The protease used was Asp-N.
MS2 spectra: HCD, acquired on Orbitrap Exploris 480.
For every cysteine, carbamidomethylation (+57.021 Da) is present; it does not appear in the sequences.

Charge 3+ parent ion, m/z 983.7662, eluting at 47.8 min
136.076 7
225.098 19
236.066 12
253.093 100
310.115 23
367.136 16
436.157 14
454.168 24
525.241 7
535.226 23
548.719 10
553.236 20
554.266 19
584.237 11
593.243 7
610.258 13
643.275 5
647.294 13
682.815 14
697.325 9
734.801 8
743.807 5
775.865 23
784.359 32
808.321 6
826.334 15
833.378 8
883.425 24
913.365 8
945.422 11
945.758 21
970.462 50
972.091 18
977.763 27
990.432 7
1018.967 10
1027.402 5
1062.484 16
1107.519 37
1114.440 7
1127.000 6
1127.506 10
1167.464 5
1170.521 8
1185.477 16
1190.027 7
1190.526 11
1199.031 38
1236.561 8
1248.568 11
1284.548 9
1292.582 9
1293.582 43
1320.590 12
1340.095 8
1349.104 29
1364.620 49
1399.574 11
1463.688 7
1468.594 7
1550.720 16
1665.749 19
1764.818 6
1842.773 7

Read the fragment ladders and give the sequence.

In neutral form, the 3+ precursor at m/z 983.7662 has a mass of 2948.277 Da.

From the C-terminus, the y series, with water plus one proton (19.018) as its origin:
y(n) 697.325: +678.307 = a gap, not read here
y(n) 784.359: +87.034 = S
y(n) 883.425: +99.066 = V
y(n) 970.462: +87.037 = S
y(n) 1107.519: +137.057 = H
y(n) 1236.561: +129.042 = E
y(n) 1293.582: +57.021 = G
y(n) 1364.620: +71.038 = A
y(n) 1463.688: +99.068 = V
y(n) 1550.720: +87.032 = S
y(n) 1665.749: +115.029 = D
y(n) 1764.818: +99.069 = V
The last y ion falls 1184.47 short of MH+, which corresponds to a gap, not read here

b series, reading in from the N-terminus, initial value a proton (1.007):
b2 253.093: +252.086 = maybe D + H; order not shown
b3 310.115: +57.022 = G
b4 367.136: +57.021 = G
b5 454.168: +87.032 = S
b6 553.236: +99.068 = V
b7 610.258: +57.022 = G
b9 826.334: +216.076 = maybe D + T, or E + S; order not shown
b10 913.365: +87.031 = S
b(n) 1027.402: +114.037 = possibly N, or G + G
b(n) 1114.440: +87.038 = S
b(n) 1185.477: +71.037 = A
b(n) 1284.548: +99.071 = V
b(n) 1399.574: +115.026 = D
b(n) 1842.773: +443.199 = a gap, not read here

Combined: (252.086 Da)GGSVG(216.076 Da)S(114.037 Da)SAVDSVAGEHSVS(678.307 Da). These steps give only the mass of each gap.

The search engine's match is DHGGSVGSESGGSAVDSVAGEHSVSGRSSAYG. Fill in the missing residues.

252.086 Da is DH, whose residues add up to 252.086.
216.076 Da is SE, whose residues add up to 216.075.
114.037 Da is GG, whose residues add up to 114.043.
678.307 Da is GRSSAYG, whose residues add up to 678.309.
The whole peptide comes to 2948.277 Da, against 2948.277 measured.

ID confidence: 99%
Identified fragments: 697.325 -> y7, 784.359 -> y8 +S, 883.425 -> y9 +V, 970.462 -> y10 +S, 1107.519 -> y11 +H, 554.266 -> y11^2, 1236.561 -> y12 +E, 1293.582 -> y13 +G, 647.294 -> y13^2, 1364.620 -> y14 +A, 682.815 -> y14^2, 1463.688 -> y15 +V, 1550.720 -> y16 +S, 775.865 -> y16^2, 1665.749 -> y17 +D, 833.378 -> y17^2, 1764.818 -> y18 +V, 1018.967 -> y22^2, 1062.484 -> y23^2 +S, 1170.521 -> y25^2 +SE, 1199.031 -> y26^2 +G, 1248.568 -> y27^2 +V, 1349.104 -> y30^2 +GGS, 945.422 -> y31^3 +H, 253.093 -> b2 +DH, 310.115 -> b3 +G, 367.136 -> b4 +G, 454.168 -> b5 +S, 553.236 -> b6 +V, 610.258 -> b7 +G, 826.334 -> b9 +SE, 913.365 -> b10 +S, 1027.402 -> b12 +GG, 1114.440 -> b13 +S, 1185.477 -> b14 +A, 593.243 -> b14^2, 1284.548 -> b15 +V, 1399.574 -> b16 +D, 743.807 -> b17^2 +S, 1842.773 -> b21, 1320.590 -> b29^2, 1190.027 -> y26-18^2, 1190.526 -> y26-17^2, 1340.095 -> y30-18^2, 436.157 -> b5-18, 535.226 -> b6-18, 808.321 -> b9-18, 548.719 -> b13-18^2, 1167.464 -> b14-18, 584.237 -> b14-18^2, 1468.594 -> b17-18, 734.801 -> b17-18^2, 225.098 -> a2, 525.241 -> a6, 977.763 -> p-18^3, 136.076 -> Y immonium, 945.758 -> y31^3 13C